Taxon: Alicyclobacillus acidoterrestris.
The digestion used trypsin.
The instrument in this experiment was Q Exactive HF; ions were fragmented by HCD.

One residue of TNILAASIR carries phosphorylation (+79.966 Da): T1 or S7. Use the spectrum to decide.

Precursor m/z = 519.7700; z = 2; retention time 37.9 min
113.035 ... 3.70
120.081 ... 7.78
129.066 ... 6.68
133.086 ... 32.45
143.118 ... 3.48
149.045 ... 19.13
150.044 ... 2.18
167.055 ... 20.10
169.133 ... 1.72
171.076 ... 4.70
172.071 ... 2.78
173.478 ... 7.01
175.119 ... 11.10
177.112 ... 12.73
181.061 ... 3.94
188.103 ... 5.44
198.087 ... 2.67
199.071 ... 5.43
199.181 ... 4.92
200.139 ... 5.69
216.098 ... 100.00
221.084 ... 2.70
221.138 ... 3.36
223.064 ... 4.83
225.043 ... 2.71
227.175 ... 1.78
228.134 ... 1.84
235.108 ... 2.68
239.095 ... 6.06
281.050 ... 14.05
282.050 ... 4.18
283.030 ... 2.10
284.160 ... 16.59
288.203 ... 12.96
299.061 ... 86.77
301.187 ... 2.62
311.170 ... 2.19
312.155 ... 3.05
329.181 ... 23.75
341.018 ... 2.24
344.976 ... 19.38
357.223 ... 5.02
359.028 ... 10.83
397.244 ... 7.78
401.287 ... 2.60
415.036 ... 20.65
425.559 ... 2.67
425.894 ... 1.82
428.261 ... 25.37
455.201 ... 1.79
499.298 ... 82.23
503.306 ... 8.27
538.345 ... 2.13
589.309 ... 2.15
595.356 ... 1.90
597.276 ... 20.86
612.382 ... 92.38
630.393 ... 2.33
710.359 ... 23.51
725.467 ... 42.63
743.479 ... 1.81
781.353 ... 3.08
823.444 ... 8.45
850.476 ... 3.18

b2 at 216.098, b3 at 329.181 and y6 at 710.359 can be matched with the modification on S7, but not with it on T1. The modified site is S7, giving TNILAAS[Phospho]IR.

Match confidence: 0.99
Labelled peaks: y1 (175.119) | y2 (288.203) | y3 (455.201) | y5 (597.276) | y6 (710.359) | y7 (823.444) | b2 (216.098) | b3 (329.181) | y3-H3PO4 (357.223) | y4-H3PO4 (428.261) | y5-H3PO4 (499.298) | y6-H3PO4 (612.382) | y7-H3PO4 (725.467) | b2-H2O (198.087) | b2-NH3 (199.071) | b3-H2O (311.170) | b3-NH3 (312.155) | a2 (188.103) | a3 (301.187) | internal IL-CO (199.181) | internal NI-CO (200.139) | internal IL (227.175) | internal NI (228.134)